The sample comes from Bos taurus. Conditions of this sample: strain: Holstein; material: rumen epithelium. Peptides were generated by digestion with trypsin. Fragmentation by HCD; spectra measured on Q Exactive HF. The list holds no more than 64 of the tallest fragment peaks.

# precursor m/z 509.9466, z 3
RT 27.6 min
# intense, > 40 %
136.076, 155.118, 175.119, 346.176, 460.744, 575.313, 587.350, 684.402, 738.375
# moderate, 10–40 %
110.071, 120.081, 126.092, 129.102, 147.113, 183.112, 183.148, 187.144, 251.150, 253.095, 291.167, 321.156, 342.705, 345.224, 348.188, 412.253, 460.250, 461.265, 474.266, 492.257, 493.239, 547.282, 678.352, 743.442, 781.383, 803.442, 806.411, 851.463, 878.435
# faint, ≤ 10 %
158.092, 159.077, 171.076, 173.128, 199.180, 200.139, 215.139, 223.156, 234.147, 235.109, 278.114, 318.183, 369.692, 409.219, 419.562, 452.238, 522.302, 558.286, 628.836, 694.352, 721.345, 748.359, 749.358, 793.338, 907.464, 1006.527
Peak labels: 175.119 y1, 345.224 y3, 460.250 y4, 547.282 y5, 694.352 y6, 781.383 y7, 878.435 y8, 1006.527 y9, 628.836 y11++, 419.562 y11+++, 159.077 b2, 409.219 b4, 522.302 b5, 158.092 y1-NH3, 110.071 imm H, 120.081 imm F
Top candidate: GTIHLKPSFSN(deam)GLR
Assignment confidence: 99%
Not ruled out: n/a
Formula: C68H110N20O20; Calculated mass: 1526.8205 Da; Error: -1.7 ppm; Cleavages seen: 11 of 13; Stretches of unproven order: G1-T2, G12-L13